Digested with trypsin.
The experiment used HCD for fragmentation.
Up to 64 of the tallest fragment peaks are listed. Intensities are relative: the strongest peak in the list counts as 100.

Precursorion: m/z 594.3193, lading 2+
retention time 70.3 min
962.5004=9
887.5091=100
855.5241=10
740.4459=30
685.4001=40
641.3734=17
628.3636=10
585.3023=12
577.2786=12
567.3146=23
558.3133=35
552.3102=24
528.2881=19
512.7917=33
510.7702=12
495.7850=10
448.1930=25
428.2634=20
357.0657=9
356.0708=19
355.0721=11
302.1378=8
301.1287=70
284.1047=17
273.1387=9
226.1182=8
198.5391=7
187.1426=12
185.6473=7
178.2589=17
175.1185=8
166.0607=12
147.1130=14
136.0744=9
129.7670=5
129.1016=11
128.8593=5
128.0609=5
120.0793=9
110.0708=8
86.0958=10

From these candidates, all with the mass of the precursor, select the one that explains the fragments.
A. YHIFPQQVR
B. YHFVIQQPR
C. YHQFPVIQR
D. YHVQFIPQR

The answer is B. Matched b and y ion counts: 4 for A, 8 for B, 4 for C and 4 for D.

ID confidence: almost certain, 99%
Peak assignments: 175.1185 is y(1), 528.2881 is y(4), 641.3734 is y(5), 740.4459 is y(6), 887.5091 is y(7), 512.7917 is y(8)²⁺, 301.1287 is b(2), 448.1930 is b(3), 226.1182 is internal QP, 86.0958 is immonium L/I, 110.0708 is immonium H, 120.0793 is immonium F, 136.0744 is immonium Y